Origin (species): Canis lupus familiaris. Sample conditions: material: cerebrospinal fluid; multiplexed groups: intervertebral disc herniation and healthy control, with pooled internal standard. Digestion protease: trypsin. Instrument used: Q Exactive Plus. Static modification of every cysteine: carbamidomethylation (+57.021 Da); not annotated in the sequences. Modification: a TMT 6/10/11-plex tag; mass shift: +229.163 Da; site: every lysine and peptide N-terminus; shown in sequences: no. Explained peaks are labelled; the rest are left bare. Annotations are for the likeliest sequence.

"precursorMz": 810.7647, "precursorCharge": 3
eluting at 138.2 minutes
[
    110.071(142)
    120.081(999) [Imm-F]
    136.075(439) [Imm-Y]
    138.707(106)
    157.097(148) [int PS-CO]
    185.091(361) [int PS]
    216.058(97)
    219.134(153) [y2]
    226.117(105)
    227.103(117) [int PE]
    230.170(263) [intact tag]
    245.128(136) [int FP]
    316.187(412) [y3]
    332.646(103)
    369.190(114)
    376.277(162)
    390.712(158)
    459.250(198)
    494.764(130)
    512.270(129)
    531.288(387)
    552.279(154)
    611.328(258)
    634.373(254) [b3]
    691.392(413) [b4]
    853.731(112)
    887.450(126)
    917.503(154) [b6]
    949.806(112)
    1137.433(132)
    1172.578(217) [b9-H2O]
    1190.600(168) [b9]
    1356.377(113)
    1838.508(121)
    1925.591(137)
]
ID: IYQGPEADSIFSGFLIFPSL
Posterior probability: 0.90
Alternative assignments: none found
Precursor mass error: +0.0 ppm
Matched intensity: 58%
Bond coverage: 6 of 19
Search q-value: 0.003
Measured neutral mass: 2429.272 Da